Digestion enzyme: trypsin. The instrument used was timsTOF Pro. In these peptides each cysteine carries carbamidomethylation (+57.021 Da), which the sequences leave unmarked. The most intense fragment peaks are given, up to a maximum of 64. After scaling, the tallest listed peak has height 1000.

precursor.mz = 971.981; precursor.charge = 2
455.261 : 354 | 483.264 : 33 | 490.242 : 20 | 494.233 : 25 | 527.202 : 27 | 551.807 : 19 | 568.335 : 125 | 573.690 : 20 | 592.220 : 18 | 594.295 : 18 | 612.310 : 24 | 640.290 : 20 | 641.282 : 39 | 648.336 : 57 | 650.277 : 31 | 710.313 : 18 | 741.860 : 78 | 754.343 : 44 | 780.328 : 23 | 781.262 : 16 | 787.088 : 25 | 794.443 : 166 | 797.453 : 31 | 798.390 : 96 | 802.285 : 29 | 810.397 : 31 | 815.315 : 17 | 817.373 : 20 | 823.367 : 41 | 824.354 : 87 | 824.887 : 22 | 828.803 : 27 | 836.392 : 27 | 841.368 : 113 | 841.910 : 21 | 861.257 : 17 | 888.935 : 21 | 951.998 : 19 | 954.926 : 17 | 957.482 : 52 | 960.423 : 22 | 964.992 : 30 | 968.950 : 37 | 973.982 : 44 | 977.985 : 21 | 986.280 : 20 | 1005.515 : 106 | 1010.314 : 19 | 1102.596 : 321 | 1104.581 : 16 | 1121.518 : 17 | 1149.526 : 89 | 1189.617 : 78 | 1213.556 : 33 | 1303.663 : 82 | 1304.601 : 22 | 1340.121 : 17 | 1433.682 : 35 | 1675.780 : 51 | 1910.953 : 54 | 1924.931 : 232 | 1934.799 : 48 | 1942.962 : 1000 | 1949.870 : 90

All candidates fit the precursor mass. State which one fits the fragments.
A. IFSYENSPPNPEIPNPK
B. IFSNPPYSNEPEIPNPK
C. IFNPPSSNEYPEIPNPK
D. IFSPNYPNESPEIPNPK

A (IFSYENSPPNPEIPNPK).

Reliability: confident
Identified fragments: y4 455.261 | y10++ 551.807 | y5 568.335 | b5 640.290 | int(PPNPEI) 648.336 | b6 754.343 | y7 794.443 | y14++ 798.390 | b7-H2O 823.367 | b7-NH3 824.354 | b7 841.368 | y15++ 841.910 | y10 1102.596 | b10 1149.526 | y11 1189.617 | y12 1303.663 | precursor 1942.962